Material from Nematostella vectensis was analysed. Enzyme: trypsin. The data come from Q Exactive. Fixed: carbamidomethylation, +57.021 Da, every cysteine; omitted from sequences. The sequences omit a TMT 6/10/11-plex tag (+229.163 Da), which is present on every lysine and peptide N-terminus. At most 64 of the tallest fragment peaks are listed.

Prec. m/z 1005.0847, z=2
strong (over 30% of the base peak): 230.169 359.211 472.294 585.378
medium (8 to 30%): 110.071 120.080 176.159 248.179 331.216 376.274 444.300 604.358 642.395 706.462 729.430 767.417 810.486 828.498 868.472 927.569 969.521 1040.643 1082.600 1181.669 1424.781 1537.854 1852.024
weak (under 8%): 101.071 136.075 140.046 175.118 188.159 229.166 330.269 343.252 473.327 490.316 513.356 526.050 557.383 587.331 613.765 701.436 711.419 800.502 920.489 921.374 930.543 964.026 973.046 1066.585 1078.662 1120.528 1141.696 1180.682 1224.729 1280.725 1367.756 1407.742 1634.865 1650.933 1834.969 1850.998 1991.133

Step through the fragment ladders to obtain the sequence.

The precursor appears at m/z 1005.0847 with charge 2+; its neutral mass is 2008.155 Da.

y ladder, starting at 19.018 for water plus a proton, read from the C-terminus:
y1 376.274: +357.256 = K(+229.16)
y2 490.316: +114.042 = N
y3 604.358: +114.042 = N
y4 767.417: +163.059 = Y
y5 868.472: +101.055 = T
y6 969.521: +101.049 = T
y7 1082.600: +113.079 = L/I
y8 1181.669: +99.069 = V
y9 1280.725: +99.056 = V
y10 1367.756: +87.031 = S
y11 1424.781: +57.025 = G
y12 1537.854: +113.073 = L/I
y13 1650.933: +113.079 = L/I
The whole peptide (MH+) lies 358.23 above the last y ion, matching E with the terminal +229.16

From the N-terminus, the b series, with one proton (1.007) as its origin:
b1 359.211: +358.204 = E with the terminal +229.16
b2 472.294: +113.083 = L/I
b3 585.378: +113.084 = L/I
b4 642.395: +57.017 = G
b5 729.430: +87.035 = S
b6 828.498: +99.068 = V
b7 927.569: +99.071 = V
b8 1040.643: +113.074 = L/I
b9 1141.696: +101.053 = T

The peptide matched here is ELIGSVVLTTYNNK; its mass is calculated as 2008.161 Da. The ladders do not distinguish L from I.

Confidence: near certain
Assignments: [(136.075, "imm. Y"), (230.169, "intact tag"), (331.216, "a1+"), (359.211, "b1+"), (376.274, "y1+"), (444.300, "a2+"), (472.294, "b2+"), (490.316, "y2+"), (557.383, "a3+"), (585.378, "b3+"), (587.331, "y3-NH3+"), (604.358, "y3+"), (642.395, "b4+"), (701.436, "a5+"), (711.419, "b5-H2O+"), (729.430, "b5+"), (767.417, "y4+"), (800.502, "a6+"), (810.486, "b6-H2O+"), (828.498, "b6+"), (868.472, "y5+"), (927.569, "b7+"), (969.521, "y6+"), (1040.643, "b8+"), (1082.600, "y7+"), (1141.696, "b9+"), (1181.669, "y8+"), (1224.729, "b10-H2O+"), (1280.725, "y9+"), (1367.756, "y10+"), (1407.742, "y11-NH3+"), (1424.781, "y11+"), (1537.854, "y12+"), (1650.933, "y13+")]